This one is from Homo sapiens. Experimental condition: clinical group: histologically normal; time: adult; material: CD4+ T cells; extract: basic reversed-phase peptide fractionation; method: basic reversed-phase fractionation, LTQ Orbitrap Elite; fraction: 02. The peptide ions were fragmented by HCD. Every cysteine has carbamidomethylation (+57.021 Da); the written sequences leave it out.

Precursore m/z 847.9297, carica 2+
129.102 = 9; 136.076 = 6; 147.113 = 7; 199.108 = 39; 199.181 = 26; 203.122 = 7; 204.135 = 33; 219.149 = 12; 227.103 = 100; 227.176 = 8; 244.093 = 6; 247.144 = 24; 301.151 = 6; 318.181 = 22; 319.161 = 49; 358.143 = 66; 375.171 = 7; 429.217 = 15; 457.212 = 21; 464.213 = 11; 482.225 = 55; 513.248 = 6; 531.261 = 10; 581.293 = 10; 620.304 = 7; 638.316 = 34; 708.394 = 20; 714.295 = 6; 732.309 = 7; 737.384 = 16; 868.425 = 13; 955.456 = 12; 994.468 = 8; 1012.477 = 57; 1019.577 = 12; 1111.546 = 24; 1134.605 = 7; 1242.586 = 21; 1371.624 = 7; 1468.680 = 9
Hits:
#1 ILPEMVGSMVGVYN[Deamidated]GK, probability 99%
Mods: deamidation on N14
Chemical formula: C75H123N17O23S2
Calculated monoisotopic mass: 1693.8419 Da
Source protein: Small ribosomal subunit protein uS19 (RPS15, P62841)
Taxon: Homo sapiens
Order not shown by the fragments: none
Interpreted peaks: 227.103 (int. PE), 358.143 (int. PEM), 1012.477 (y(10)+), 482.225 (y(4)+), 319.161 (y(3)+), 199.108 (int. PE-CO), 638.316 (y(6)+), 204.135 (y(2)+), 199.181 (a(2)+), 1111.546 (y(11)+), 457.212 (int. PEMV), 1242.586 (y(12)+), 737.384 (y(7)+), 868.425 (y(8)+), 955.456 (y(9)+), 464.213 (y(4)-H2O+), 581.293 (y(5)+), 129.102 (y(1)-H2O+), 1468.680 (y(14)+), 994.468 (y(10)-H2O+), 227.176 (b(2)+), 147.113 (y(1)+), 1371.624 (y(13)+), 375.171 (int. MVGS), 301.151 (y(3)-H2O+), 136.076 (Y immonium)